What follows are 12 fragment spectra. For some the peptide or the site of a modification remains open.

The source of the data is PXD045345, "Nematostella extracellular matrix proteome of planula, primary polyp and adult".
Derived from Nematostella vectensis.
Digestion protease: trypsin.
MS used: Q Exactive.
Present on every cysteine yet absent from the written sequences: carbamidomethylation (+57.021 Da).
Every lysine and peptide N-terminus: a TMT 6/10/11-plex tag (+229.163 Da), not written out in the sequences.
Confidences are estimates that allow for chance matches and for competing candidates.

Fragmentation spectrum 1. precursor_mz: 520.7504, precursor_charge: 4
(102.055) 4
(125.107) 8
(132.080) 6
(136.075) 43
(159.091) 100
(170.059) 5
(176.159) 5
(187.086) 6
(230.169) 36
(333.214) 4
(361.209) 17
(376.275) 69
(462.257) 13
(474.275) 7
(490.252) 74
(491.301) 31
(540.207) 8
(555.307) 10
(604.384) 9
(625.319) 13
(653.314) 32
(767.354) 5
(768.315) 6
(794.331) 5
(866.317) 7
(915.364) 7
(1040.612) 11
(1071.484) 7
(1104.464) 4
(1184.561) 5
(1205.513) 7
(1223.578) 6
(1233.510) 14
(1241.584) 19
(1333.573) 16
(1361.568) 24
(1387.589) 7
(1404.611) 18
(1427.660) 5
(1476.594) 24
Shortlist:
1. MEYWGLGEQDLDK + a calcium ion in place of two protons (+37.947 Da) (site open) (90%)
Source protein: 2-oxoglutarate dehydrogenase complex component E1 (NEMVEDRAFT_v1g189628, A7SGK7)
Explained peaks: 159.091 = immonium W, 490.252 = b2, 376.275 = y1, 136.075 = immonium Y, 230.169 = tag ion, 653.314 = b3, 491.301 = y2, 1361.568 = b9, 1476.594 = b10, 1241.584 = y9, 361.209 = b1, 1333.573 = a9, 1233.510 = b8, 462.257 = a2, 625.319 = a3, 604.384 = y3, 1205.513 = a8, 474.275 = y2-NH3, 1071.484 = y7, 1223.578 = y9-H2O, 1184.561 = y8, 1427.660 = y10, 333.214 = a1, 102.055 = immonium E

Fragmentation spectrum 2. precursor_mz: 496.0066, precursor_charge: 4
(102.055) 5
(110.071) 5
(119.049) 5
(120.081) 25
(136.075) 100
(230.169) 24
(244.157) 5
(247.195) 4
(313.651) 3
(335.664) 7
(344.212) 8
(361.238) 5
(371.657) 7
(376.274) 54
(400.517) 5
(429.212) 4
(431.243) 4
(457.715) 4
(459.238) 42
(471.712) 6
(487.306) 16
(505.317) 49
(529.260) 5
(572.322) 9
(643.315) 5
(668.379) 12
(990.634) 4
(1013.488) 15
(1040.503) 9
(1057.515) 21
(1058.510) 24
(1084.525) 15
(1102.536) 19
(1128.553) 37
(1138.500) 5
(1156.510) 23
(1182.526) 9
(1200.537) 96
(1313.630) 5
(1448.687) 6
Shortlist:
1. NDLFQTVDLYEK, carrying a potassium ion in place of a proton (+37.956 Da) at an undetermined site (90%)
Source protein: Calponin-homology (CH) domain-containing protein (NEMVEDRAFT_v1g88915, A7RPB8)
Explained peaks: 136.075 = immonium Y, 1200.537 = b8, 376.274 = y1, 505.317 = y2, 459.238 = b2, 120.081 = immonium F, 230.169 = tag ion, 487.306 = y2-H2O, 668.379 = y3, 1182.526 = b8-H2O, 572.322 = b3, 344.212 = b1, 102.055 = immonium E, 1313.630 = b9, 244.157 = y2-H2O^2+, 431.243 = a2

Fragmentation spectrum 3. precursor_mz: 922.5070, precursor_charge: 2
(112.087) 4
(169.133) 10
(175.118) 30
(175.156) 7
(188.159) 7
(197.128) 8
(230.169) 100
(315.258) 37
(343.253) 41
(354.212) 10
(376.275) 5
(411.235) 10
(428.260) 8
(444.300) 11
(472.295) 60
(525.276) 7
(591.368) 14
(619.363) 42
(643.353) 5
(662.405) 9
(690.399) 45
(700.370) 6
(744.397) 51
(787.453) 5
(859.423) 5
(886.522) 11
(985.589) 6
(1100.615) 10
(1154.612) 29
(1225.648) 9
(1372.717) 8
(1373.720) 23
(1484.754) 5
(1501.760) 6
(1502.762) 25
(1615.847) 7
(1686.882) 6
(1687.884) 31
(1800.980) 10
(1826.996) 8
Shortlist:
1. IEFAPVVDTTNGPVR (99%)
Modified residues: only the fixed ones
Cleavages seen: 11 of 14
Source protein: Carboxylic ester hydrolase (NEMVEDRAFT_v1g160761, A7RN08)
Explained peaks: 230.169 = tag ion, 472.295 = b2, 744.397 = y7, 690.399 = b4, 619.363 = b3, 343.253 = b1, 315.258 = a1, 175.118 = y1, 1154.612 = y11, 591.368 = a3, 444.300 = a2, 886.522 = b6, 1100.615 = b8, 411.235 = y4-NH3, 169.133 = int(PV-CO), 354.212 = y3-NH3, 1225.648 = y12, 662.405 = a4, 197.128 = int(PV), 428.260 = y4, 1372.717 = y13, 525.276 = y5-NH3, 1501.760 = y14, 985.589 = b7, 859.423 = y8, 643.353 = y6, 787.453 = b5, 112.087 = immonium R-NH3

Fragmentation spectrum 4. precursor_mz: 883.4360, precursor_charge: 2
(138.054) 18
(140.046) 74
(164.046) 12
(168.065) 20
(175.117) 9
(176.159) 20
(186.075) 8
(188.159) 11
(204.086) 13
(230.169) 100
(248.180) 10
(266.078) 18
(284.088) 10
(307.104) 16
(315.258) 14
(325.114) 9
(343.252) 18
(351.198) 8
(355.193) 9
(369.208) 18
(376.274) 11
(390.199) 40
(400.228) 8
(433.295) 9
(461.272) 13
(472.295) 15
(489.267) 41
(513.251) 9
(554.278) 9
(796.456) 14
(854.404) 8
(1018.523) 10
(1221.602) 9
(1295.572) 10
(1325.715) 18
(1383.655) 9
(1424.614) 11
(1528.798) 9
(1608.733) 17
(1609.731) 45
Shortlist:
1. IEGGYYCTCGK (80%)
Explained peaks: 230.169 = tag ion, 343.252 = b1, 472.295 = b2, 315.258 = a1, 376.274 = y1, 433.295 = y2, 854.404 = y5

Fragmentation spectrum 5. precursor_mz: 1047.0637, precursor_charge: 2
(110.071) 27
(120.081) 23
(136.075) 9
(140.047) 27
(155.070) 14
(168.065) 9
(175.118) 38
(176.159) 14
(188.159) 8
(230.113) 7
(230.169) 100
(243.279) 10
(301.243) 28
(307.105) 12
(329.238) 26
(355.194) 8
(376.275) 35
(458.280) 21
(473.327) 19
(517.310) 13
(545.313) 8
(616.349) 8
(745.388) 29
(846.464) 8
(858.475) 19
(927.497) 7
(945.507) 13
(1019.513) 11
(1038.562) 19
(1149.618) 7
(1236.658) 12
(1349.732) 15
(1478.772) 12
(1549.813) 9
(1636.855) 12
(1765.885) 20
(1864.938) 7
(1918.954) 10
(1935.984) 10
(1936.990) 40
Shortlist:
1. VESAELSLWSIETQLR isolated at M+3 (90%)
Modified residues: only the fixed ones
Cleavages seen: 10 of 15
Source protein: phosphatidylinositol 3-kinase (NEMVEDRAFT_v1g242402, A7S2J3)
Explained peaks: 230.169 = tag ion, 175.118 = y1, 745.388 = b5, 301.243 = a1, 329.238 = b1, 458.280 = b2, 858.475 = b6, 517.310 = y4, 945.507 = b7, 545.313 = b3, 616.349 = b4, 846.464 = y7, 927.497 = b7-H2O

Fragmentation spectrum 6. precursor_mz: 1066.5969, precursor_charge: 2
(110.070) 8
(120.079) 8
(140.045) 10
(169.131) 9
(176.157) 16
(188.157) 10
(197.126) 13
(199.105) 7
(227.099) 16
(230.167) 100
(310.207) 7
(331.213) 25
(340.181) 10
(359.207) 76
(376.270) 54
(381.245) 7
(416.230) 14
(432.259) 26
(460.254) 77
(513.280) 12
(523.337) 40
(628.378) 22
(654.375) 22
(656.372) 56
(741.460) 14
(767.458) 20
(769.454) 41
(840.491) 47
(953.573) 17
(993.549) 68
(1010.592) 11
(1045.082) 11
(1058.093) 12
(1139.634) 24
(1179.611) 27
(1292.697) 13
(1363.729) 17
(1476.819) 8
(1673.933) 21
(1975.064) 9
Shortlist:
1. ETPVIALGEPELMFK (90%)
Modified residues: only the fixed ones
Cleavages seen: 12 of 14
Source protein: SMCHD1 ribosomal S5 domain-containing protein (NEMVEDRAFT_v1g243519, A7S888)
Explained peaks: 230.167 = tag ion, 460.254 = b2, 359.207 = b1, 993.549 = y6, 656.372 = b4, 376.270 = y1, 840.491 = b6, 769.454 = b5, 523.337 = y2, 1179.611 = y8, 432.259 = a2, 331.213 = a1, 1139.634 = b9, 654.375 = y3, 628.378 = a4, 767.458 = y4, 1363.729 = y10, 953.573 = b7, 227.099 = int(EP), 741.460 = a5, 197.126 = int(PV), 1292.697 = y9, 1010.592 = b8, 340.181 = int(PEL), 169.131 = int(PV-CO), 120.079 = immonium F, 1476.819 = y11, 310.207 = int(PVI), 381.245 = int(PVIA), 199.105 = int(TP)

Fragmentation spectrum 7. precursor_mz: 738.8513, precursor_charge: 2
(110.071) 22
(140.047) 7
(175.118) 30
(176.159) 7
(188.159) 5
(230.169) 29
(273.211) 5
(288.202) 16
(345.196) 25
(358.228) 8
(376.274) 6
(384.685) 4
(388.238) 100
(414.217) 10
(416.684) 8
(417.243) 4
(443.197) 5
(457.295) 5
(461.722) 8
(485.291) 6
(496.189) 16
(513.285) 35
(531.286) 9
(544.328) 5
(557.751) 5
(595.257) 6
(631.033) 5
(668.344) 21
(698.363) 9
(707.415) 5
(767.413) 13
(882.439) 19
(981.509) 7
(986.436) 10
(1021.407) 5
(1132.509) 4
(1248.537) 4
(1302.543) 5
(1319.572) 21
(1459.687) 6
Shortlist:
1. GAVSWGHSMCR (50%)
Explained peaks: 175.118 = y1, 230.169 = tag ion, 110.071 = immonium H, 358.228 = b2, 544.328 = b4, 457.295 = b3

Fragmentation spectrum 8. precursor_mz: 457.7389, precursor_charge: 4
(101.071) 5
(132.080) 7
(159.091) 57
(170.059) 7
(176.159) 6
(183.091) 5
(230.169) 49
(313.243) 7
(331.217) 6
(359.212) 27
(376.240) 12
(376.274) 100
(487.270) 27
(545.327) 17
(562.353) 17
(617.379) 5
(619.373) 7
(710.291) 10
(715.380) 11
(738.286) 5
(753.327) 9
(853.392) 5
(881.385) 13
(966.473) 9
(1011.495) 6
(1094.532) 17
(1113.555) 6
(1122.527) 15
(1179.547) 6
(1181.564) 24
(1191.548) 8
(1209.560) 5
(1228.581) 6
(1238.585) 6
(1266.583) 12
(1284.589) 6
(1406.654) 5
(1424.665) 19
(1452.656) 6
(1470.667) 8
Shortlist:
1. EQLDQLQSGWK and a calcium ion in place of two protons (+37.947 Da), position not fixed by the fragments (90%)
Source protein: Spectrin beta chain (NEMVEDRAFT_v1g165235, A7S1C0)
Explained peaks: 376.274 = y1, 159.091 = immonium W, 230.169 = tag ion, 487.270 = b2, 359.212 = b1, 1181.564 = a8, 1424.665 = a10, 562.353 = y2, 545.327 = y2-NH3, 1094.532 = a7, 1122.527 = b7, 881.385 = b5, 1266.583 = b9, 753.327 = b4, 1191.548 = b8-H2O, 619.373 = y3, 1452.656 = b10, 1238.585 = a9, 331.217 = a1, 1228.581 = y8, 1209.560 = b8, 853.392 = a5, 101.071 = immonium Q

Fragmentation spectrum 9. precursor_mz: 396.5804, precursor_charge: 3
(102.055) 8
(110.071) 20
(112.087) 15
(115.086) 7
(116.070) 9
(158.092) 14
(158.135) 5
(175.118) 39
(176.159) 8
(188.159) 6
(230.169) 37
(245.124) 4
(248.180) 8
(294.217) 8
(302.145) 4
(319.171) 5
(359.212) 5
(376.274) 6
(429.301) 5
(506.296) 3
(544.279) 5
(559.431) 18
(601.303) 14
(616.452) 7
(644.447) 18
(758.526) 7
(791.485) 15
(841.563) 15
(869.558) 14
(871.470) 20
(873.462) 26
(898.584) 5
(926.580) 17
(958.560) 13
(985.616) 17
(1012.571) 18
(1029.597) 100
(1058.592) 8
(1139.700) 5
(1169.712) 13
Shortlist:
1. KGPQGSR (98%)
Modified residues: only the fixed ones
Cleavages seen: 5 of 6
Source protein: Fibrillar collagen NC1 domain-containing protein (NEMVEDRAFT_v1g205652, A7S288)
Explained peaks: 175.118 = y1, 230.169 = tag ion, 644.447 = b2, 559.431 = a1, 926.580 = b5, 112.087 = immonium R-NH3, 841.563 = a4, 869.558 = b4, 601.303 = y6, 158.092 = y1-NH3, 294.217 = b1^2+, 616.452 = a2, 898.584 = a5, 544.279 = y5, 319.171 = y3, 245.124 = y2-NH3, 302.145 = y3-NH3

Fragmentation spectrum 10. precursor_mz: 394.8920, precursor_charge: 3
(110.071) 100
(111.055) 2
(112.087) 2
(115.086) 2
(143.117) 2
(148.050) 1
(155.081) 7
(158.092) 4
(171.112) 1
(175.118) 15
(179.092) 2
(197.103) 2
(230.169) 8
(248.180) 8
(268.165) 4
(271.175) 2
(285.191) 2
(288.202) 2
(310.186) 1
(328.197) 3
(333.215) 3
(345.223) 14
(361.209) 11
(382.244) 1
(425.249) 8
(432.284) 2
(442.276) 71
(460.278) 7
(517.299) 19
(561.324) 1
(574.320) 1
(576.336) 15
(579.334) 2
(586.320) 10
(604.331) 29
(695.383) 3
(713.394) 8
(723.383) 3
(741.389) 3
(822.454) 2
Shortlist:
1. MVGSHPGLR (99%)
Modified residues: only the fixed ones
Cleavages seen: 8 of 8
Explained peaks: 110.071 = immonium H, 442.276 = y4, 604.331 = b4, 517.299 = b3, 175.118 = y1, 576.336 = a4, 345.223 = y3, 361.209 = b1, 586.320 = b4-H2O, 713.394 = a5, 425.249 = y4-NH3, 230.169 = tag ion, 460.278 = b2, 155.081 = int(PG), 158.092 = y1-NH3, 268.165 = int(PGL), 333.215 = a1, 723.383 = y7, 741.389 = b5, 328.197 = y3-NH3, 579.334 = y5, 432.284 = a2, 271.175 = y2-NH3, 822.454 = y8, 112.087 = immonium R-NH3, 288.202 = y2, 143.117 = int(GL-CO), 171.112 = int(GL)

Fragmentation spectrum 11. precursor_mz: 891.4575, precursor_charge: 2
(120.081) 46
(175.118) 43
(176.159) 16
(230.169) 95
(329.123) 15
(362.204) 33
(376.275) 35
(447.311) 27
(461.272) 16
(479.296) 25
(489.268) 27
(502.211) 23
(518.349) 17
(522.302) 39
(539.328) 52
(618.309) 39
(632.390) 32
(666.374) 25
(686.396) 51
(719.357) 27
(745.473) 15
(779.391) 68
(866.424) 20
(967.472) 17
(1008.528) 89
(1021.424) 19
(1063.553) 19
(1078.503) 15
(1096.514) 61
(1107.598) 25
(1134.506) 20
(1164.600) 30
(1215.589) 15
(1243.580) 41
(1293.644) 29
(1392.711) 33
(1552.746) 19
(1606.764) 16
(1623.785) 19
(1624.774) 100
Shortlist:
1. CVETFTEFPPLGR (99%)
Modified residues: only the fixed ones
Cleavages seen: 9 of 12
Explained peaks: 230.169 = tag ion, 1096.514 = b7, 539.328 = y5, 686.396 = y6, 120.081 = immonium F, 175.118 = y1, 1243.580 = b8, 618.309 = b3, 522.302 = y5-NH3, 362.204 = a1, 1392.711 = y12, 1164.600 = y10, 1293.644 = y11, 489.268 = b2, 719.357 = b4, 866.424 = b5, 1063.553 = y9, 967.472 = b6, 461.272 = a2, 1215.589 = a8, 1078.503 = b7-H2O

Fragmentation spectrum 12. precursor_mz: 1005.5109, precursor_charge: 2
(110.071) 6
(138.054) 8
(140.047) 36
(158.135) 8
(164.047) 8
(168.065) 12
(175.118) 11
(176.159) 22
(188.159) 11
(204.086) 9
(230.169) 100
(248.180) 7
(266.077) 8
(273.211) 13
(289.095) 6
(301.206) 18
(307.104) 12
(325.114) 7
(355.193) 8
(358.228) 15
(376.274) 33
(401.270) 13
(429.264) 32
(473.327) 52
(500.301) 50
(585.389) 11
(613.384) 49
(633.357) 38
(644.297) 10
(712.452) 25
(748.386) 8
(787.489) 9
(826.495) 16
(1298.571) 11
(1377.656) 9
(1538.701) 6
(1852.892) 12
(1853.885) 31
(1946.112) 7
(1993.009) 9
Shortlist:
1. AGAALVNFCEDCPK (99%)
Modified residues: only the fixed ones
Cleavages seen: 11 of 13
Source protein: Importin-5 (NEMVEDRAFT_v1g235624, A7SKV7)
Explained peaks: 230.169 = tag ion, 473.327 = y2, 500.301 = b4, 613.384 = b5, 633.357 = y3, 376.274 = y1, 429.264 = b3, 712.452 = b6, 301.206 = b1, 826.495 = b7, 358.228 = b2, 401.270 = a3, 273.211 = a1, 1298.571 = y8, 585.389 = a5, 1377.656 = b11, 748.386 = y4